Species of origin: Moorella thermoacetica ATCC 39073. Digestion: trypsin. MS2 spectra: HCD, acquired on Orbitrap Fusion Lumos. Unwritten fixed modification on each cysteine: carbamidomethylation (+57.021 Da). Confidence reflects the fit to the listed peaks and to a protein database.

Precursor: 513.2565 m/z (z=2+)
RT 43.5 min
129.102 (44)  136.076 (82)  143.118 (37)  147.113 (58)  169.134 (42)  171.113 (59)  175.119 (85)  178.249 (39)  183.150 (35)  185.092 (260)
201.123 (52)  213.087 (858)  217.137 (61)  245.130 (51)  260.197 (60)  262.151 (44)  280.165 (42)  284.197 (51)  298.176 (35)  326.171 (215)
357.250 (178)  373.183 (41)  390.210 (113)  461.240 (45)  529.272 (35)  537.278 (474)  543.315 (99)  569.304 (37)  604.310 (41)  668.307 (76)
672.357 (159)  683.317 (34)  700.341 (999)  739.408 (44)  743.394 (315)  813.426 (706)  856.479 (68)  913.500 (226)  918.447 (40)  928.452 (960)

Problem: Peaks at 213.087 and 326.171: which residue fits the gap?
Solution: A difference of 113.084 is observed; it matches leucine or isoleucine (L/I), residue mass 113.084.

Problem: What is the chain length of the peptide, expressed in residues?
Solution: The peptide is 8 residues long.

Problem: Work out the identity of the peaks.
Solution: y1 +R at 175.119, y2 +S at 262.151, y3 +Q at 390.210, y4 +F at 537.278, y5 +Y at 700.341, y6 +I at 813.426, y7 +D at 928.452, b2 +PD at 213.087, b3 +I at 326.171, y3-NH3 at 373.183, y5-NH3 at 683.317, a2 at 185.092, a3 at 298.176, immonium Y at 136.076

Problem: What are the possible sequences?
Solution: {"PDIYFQSR": "99%"}

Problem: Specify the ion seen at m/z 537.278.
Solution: The peak at m/z 537.278 is the ion y4, which here means the last 4 residues (FQSR), charge 1+.

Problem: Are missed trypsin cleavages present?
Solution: Missed sites: 0.

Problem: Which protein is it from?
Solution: Pyruvate:ferredoxin oxidoreductase (Moth_0064, Q2RMD6), residues 220 to 227; the same sequence is also encoded elsewhere (other genes: 1).

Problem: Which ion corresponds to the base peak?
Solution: That's y5 at m/z 700.341, in other words the last 5 residues (YFQSR), charge 1+.